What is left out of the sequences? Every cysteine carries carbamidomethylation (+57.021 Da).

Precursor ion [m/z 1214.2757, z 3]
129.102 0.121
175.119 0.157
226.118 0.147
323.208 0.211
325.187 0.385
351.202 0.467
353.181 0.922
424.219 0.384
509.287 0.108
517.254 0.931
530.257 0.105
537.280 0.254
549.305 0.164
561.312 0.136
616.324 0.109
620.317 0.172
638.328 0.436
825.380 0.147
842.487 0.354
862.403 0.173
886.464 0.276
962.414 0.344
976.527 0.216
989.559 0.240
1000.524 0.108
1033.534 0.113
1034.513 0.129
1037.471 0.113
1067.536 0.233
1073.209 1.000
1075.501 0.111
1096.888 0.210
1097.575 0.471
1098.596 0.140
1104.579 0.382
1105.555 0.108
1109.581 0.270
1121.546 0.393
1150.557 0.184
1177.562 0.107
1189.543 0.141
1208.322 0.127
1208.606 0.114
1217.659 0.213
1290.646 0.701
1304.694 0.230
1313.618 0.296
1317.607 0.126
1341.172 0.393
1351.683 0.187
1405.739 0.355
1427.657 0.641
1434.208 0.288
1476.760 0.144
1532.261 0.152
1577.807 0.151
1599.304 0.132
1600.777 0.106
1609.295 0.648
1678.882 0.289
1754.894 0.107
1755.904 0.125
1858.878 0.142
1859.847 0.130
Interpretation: VN[-17.0265]GVAPGPVWTPIQPASKPAEMIQNLGCEVPMNR (prob. 0.35)
Observed mass: 3639.805 Da
Ions assigned: y1 175.119 | a3 226.118 | a4 325.187 | int. PGPV 351.202 | b4 353.181 | b5 424.219 | y4 517.254 | int. PGPVW 537.280 | y5 616.324 | int. PGPVWT 638.328 | y8 962.414 | y9 1075.501 | y20++ 1121.546 | y10 1189.543 | precursor-NH3+++ 1208.606 | y23++ 1290.646 | y11 1317.607 | y24++ 1341.172 | y25++ 1434.208 | y27++ 1532.261 | y29-NH3++ 1600.777 | y29++ 1609.295 | y16 1858.878

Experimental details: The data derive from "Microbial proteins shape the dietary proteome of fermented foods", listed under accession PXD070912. Experimental condition: material: tempeh; extract: SDS lysate, S-Trap tryptic peptides. For digestion, trypsin was used. Acquisition details: instrument Orbitrap Exploris 480, fragmentation HCD.